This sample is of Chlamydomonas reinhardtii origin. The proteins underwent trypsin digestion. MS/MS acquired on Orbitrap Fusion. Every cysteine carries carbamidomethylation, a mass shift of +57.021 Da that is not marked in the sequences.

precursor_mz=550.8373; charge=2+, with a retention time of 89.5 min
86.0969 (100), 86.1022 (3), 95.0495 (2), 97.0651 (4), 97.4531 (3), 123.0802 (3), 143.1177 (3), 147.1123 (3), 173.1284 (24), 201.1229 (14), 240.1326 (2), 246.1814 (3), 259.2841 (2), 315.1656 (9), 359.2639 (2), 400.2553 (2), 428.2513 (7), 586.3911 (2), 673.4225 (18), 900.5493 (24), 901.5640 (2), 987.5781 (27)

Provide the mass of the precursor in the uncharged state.
1099.660 Da = 2 × (m/z − 1.00728).

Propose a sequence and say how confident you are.
ISGGISNLLVK (confidence 99%)

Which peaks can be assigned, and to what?
86.0969 → immonium L/I
147.1123 → y1
173.1284 → a2
201.1229 → b2
240.1326 → b3-H2O
246.1814 → y2
315.1656 → b4
359.2639 → y3
400.2553 → a5
428.2513 → b5
586.3911 → y5
673.4225 → y6
900.5493 → y9
987.5781 → y10